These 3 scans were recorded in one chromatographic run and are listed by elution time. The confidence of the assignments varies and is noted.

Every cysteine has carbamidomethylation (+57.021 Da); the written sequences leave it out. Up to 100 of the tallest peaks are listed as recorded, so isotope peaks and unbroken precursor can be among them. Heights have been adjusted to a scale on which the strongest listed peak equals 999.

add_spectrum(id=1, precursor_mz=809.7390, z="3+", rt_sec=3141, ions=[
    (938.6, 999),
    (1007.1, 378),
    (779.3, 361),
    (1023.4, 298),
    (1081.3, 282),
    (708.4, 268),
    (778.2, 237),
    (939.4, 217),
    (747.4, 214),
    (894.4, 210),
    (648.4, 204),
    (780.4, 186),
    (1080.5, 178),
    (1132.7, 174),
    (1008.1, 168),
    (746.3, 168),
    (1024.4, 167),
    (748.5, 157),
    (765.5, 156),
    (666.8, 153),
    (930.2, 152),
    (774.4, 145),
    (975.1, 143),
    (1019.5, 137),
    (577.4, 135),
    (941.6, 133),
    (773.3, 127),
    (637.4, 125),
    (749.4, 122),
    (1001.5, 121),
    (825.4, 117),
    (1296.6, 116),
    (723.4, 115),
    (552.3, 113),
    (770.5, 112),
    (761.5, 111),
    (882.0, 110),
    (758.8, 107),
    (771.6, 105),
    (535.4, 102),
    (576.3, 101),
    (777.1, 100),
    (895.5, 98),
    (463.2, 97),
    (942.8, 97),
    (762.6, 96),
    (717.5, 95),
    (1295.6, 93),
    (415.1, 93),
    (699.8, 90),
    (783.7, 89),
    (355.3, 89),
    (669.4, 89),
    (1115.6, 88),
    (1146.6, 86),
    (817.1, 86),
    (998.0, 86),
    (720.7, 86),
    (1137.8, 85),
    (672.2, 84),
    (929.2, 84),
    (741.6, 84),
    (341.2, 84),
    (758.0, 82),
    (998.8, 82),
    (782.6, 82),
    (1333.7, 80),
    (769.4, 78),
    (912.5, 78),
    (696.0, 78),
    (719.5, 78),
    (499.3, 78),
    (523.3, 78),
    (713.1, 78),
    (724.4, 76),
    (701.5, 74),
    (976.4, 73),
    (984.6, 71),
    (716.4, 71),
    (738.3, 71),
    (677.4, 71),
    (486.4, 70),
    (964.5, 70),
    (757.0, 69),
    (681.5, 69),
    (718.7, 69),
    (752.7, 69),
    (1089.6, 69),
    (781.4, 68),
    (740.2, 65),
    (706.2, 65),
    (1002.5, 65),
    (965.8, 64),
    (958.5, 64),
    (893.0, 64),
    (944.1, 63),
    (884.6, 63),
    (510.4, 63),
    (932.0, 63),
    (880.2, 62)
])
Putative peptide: (+26)-QLFHPEQLISGKEDAANNYAR
Confidence in the match: fair, 65%
Lower-ranked matches: other - speculative, 35%
Assigned peaks:
523.3 y4
637.4 y5
708.4 y6
779.3 y7
894.4 y8
1023.4 y9
576.3 y10^2
1295.6 y12
648.4 y12^2
761.5 y14^2
938.6 y17^2
1007.1 y18^2
1080.5 y19^2
552.3 b4
1019.5 b8
510.4 b8^2
1132.7 b9
696.0 y13-H2O^2
1115.6 b9-NH3
825.4 y15^2 or b14^2
780.4 y7+i
895.5 y8+i
1024.4 y9+i

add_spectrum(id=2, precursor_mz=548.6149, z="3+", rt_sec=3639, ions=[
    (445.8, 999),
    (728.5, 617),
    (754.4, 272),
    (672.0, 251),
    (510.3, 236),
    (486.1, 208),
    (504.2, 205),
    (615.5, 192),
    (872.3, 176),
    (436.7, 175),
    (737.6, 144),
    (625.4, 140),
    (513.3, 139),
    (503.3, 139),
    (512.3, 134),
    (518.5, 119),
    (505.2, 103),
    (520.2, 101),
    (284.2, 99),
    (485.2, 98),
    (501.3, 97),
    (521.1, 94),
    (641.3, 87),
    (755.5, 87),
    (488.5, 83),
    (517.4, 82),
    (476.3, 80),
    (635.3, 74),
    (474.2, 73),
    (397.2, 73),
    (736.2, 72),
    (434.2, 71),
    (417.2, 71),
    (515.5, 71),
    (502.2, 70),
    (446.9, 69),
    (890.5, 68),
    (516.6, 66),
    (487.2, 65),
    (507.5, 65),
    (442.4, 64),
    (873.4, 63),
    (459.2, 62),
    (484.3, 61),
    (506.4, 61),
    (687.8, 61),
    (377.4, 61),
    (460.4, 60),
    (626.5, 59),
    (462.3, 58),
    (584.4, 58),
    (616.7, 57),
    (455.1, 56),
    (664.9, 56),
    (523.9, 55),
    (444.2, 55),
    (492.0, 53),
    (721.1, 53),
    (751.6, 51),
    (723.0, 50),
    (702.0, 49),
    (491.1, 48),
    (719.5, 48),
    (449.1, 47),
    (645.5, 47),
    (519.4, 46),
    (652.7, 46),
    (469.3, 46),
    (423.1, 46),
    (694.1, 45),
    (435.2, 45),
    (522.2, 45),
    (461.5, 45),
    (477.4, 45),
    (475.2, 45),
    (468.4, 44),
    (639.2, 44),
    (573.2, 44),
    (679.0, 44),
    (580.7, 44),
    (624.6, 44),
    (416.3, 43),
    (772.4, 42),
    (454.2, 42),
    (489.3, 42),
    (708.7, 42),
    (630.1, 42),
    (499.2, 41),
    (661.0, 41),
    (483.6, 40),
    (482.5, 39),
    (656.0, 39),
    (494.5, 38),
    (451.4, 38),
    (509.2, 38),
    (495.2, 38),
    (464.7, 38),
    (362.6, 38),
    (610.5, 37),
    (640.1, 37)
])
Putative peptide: AVLIDLEPGTMDS(fo)VR
Confidence in the match: fair, 80%
Lower-ranked matches: other - speculative, 20%
Assigned peaks:
504.2 y4
635.3 y5
445.8 y8^2
510.3 y9^2
737.6 y13^2
284.2 b3
512.3 b5
625.4 b6
754.4 b7
436.7 y8-H2O^2
501.3 y9-H2O^2
672.0 y12-H2O^2
728.5 y13-H2O^2
626.5 b6+i
755.5 b7+i

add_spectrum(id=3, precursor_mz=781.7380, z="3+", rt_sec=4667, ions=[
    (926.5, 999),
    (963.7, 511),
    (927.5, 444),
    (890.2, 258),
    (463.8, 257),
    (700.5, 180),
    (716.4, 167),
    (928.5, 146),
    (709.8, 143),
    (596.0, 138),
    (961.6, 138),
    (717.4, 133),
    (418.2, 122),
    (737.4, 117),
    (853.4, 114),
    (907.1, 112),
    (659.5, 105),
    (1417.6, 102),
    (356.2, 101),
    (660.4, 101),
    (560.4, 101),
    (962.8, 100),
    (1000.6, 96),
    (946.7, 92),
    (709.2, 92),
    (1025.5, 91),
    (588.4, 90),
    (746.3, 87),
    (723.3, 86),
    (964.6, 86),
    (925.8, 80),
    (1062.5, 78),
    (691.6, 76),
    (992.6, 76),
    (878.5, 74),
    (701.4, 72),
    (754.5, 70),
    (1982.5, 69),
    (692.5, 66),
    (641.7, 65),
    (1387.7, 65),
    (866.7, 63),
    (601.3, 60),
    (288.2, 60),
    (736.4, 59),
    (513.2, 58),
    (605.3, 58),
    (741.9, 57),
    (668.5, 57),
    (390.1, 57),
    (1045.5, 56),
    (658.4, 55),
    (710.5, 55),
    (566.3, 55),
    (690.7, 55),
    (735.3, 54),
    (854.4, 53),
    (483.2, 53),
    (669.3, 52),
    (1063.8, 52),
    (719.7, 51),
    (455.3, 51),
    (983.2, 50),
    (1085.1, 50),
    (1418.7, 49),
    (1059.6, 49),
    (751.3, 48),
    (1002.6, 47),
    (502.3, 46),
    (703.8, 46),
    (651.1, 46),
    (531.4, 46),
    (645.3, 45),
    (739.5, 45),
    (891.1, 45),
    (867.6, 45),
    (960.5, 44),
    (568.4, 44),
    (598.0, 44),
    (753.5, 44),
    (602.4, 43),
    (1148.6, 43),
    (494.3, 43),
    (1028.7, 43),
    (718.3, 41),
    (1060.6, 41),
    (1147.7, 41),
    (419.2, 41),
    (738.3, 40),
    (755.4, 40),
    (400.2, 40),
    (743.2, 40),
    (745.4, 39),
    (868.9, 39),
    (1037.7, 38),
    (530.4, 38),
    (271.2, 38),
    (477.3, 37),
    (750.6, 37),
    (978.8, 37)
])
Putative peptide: (ac)-NNFFGGNGIVGAQVPIGAGLGWR
Confidence in the match: fair, 65%
Lower-ranked matches: other - speculative, 35%
Assigned peaks:
531.4 y4
588.4 y5
659.5 y6
716.4 y7
926.5 y9
463.8 y9^2
1025.5 y10
890.2 y19^2
271.2 b2
1062.5 b10
560.4 b11^2
596.0 b12^2
1417.6 b14
709.8 b14^2
878.5 b18^2
907.1 b19^2
605.3 b5-NH3
1045.5 b10-NH3
700.5 b14-H2O^2
390.1 a3
418.2 y3 or b3
963.7 y20^2 or b20^2
927.5 y9+i
1418.7 b14+i

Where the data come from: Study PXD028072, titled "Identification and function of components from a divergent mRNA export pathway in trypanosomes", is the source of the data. The sample material stems from Trypanosoma cruzi Dm28c. Sample conditions: strain: Dm28c; genotype: wild type. The sample was digested using trypsin. Which instrument? LTQ Orbitrap XL ETD. Fragment tolerance: 0.5 m/z.